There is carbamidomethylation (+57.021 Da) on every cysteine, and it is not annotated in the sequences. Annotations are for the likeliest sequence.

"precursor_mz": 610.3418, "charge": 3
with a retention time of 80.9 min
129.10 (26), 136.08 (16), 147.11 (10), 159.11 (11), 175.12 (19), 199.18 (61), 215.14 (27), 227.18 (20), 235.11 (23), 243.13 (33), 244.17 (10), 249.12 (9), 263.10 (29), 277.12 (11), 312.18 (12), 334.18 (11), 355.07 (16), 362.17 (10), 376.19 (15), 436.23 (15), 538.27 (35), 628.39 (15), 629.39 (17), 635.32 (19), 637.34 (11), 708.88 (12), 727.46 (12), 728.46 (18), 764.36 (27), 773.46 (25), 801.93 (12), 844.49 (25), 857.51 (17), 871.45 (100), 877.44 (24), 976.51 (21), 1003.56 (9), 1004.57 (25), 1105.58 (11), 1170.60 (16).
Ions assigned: 871.45 (y7) | 199.18 (a2) | 538.27 (y4) | 227.18 (b2) | 175.12 (y1) | 1170.60 (y10) | 436.23 (y7^2) | 312.18 (y2) | 801.93 (y14^2) | 708.88 (y12^2) | 334.18 (internal SVF) | 637.34 (y5) | 362.17 (internal FVD)
Best hit: IISVFVDALPHVPEHR
P(correct): 0.99
Modified residues: none
Calculated monoisotopic mass: 1827.9996 Da
Share of listed intensity explained: 40%
Bond coverage: 8 of 15
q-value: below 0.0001
Species: Homo sapiens
Observed mass: 1828.004 Da
Order not shown by the fragments: S3-V4, F5-V6, D7-L9, P10-H11, P13-E14

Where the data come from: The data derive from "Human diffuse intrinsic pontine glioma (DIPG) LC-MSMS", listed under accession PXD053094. Biological source: Homo sapiens. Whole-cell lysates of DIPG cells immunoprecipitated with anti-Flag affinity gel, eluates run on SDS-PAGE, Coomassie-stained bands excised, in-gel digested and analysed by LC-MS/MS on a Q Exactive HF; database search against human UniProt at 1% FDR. Recorded for this sample: material: anti-Flag immunoprecipitate from whole-cell lysate; extract: Flag affinity pull-down, SDS-PAGE gel bands. Enzymatic digestion was performed using trypsin. The mass spectrometer used was Q Exactive HF, with HCD as the fragmentation method.